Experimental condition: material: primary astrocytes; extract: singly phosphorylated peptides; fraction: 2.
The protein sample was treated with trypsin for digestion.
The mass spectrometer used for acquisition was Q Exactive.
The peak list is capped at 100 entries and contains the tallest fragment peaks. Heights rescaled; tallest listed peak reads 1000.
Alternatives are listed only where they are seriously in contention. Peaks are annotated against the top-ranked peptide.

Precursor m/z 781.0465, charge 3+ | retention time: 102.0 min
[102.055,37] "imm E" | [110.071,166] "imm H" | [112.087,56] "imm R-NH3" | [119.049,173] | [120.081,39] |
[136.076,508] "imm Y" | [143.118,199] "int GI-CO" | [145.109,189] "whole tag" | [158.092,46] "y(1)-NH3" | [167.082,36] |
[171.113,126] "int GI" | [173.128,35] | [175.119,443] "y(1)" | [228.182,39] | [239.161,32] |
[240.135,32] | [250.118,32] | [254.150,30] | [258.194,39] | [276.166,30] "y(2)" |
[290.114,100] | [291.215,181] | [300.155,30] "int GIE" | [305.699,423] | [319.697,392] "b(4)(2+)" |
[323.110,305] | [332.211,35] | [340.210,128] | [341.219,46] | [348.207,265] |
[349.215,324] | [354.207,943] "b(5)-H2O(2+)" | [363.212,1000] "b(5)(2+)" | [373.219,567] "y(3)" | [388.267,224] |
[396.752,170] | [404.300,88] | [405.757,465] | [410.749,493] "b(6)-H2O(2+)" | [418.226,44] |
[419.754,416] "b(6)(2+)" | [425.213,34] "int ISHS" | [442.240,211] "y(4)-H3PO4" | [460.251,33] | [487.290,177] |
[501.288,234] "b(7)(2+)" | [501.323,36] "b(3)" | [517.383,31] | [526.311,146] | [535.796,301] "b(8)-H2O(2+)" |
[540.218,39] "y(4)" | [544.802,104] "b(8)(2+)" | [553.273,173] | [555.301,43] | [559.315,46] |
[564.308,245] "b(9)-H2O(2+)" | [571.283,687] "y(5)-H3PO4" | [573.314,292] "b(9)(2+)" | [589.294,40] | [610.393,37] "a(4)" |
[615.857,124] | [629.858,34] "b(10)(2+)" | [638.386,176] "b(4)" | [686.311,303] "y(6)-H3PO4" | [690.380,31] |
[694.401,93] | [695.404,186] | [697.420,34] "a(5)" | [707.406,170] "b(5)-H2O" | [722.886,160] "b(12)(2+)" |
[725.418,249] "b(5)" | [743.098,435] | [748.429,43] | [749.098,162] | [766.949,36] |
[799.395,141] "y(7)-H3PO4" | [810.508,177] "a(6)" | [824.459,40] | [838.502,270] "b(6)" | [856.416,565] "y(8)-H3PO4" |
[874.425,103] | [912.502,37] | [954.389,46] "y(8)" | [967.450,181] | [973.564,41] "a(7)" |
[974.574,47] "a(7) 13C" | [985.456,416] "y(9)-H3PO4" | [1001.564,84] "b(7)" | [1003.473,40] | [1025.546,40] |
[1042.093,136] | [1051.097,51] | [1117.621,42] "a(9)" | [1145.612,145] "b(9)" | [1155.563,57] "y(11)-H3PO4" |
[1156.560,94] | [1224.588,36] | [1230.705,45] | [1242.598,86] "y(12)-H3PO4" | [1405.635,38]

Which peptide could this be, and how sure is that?
(itraq4)-RISHSLYSGIEGLDES(ph)PTR (98%)

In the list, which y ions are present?
y1, y2, y3, y4 and y8.